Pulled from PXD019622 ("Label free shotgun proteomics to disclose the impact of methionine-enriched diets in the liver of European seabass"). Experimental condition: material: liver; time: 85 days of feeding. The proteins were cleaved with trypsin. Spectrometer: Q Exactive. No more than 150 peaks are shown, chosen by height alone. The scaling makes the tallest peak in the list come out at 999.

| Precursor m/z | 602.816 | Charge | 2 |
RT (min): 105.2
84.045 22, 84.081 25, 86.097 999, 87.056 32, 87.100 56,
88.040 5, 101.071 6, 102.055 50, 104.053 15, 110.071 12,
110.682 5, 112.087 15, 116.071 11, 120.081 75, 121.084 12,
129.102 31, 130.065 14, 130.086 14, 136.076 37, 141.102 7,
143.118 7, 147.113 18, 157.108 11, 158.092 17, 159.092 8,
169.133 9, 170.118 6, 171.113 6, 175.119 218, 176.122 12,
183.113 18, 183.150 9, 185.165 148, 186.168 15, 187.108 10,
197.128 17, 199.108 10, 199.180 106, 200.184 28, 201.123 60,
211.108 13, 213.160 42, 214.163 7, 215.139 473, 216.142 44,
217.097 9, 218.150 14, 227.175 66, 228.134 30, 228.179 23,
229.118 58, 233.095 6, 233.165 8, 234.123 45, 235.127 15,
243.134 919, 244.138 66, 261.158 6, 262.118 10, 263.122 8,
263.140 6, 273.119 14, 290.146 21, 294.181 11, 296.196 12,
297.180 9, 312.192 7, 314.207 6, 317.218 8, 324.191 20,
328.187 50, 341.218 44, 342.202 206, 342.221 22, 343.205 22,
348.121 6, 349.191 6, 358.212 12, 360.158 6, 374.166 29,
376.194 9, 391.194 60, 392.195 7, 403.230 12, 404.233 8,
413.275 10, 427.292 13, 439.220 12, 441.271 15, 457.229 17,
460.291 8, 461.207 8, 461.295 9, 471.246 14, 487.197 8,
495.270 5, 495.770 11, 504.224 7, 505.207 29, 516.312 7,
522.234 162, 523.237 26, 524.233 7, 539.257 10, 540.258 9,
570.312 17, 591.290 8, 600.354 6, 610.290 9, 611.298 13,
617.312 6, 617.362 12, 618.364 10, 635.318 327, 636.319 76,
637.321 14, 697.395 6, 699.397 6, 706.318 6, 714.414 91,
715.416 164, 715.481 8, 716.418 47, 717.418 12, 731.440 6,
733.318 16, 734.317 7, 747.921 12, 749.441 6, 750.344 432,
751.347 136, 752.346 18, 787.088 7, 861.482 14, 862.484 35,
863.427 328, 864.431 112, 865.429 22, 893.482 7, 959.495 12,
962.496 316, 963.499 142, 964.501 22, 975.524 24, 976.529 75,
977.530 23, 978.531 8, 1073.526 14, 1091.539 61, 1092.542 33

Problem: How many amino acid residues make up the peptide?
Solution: Number of residues: 10.

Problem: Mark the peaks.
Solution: y1 175.119; y2 290.146; y3 391.194; y4 522.234; y5 635.318; y6 750.344; y7 863.427; y8 962.496; y9 1091.539; b2 243.134; b3 342.202; b5 570.312; y1-H2O 157.108; y1-NH3 158.092; y2-NH3 273.119; y3-NH3 374.166; y4-H2O 504.224; y4-NH3 505.207; y5-H2O 617.312; y6-NH3 733.318; y9-H2O 1073.526; b3-H2O 324.191; a2 215.139; a3 314.207; internal-VI-CO 185.165; internal-EV-CO 201.123; internal-EV-H2O 211.108; internal-VI 213.160; internal-EV 229.118; internal-MT 233.095; internal-VID 328.187; internal-MTD 348.121; internal-DIM 360.158; internal-VIDI 441.271; internal-EVID 457.229; internal-DIMT 461.207; immonium E-H2O 84.045; immonium L/I 86.097; immonium D 88.040; immonium E 102.055; immonium M 104.053; immonium R-NH3 112.087; immonium L/I 13C 87.100; y1 13C 176.122; internal-VI-CO 13C 186.168; internal-VI 13C 214.163; a2 13C 216.142; b2 13C 244.138; b3 13C 343.205; y3 13C 392.195; y4 13C 523.237; y5 13C 636.319; y5 13C2 637.321; y6-NH3 13C 734.317; y6 13C 751.347; y6 13C2 752.346; y7 13C 864.431; y7 13C2 865.429; y8 13C 963.499; y8 13C2 964.501; y9 13C 1092.542

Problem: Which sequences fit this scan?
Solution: IEVIDIMTDR [0.99]

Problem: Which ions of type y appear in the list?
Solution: y1, y2, y3, y4, y5, y6, y7, y8 and y9.

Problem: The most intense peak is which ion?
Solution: The signal at m/z 86.097 corresponds to immonium L/I, namely the immonium ion of leucine or isoleucine.

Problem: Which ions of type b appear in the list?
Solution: b2, b3 and b5.

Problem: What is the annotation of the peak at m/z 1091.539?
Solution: The peak at m/z 1091.539 is y9: the last 9 residues (EVIDIMTDR), charge 1+.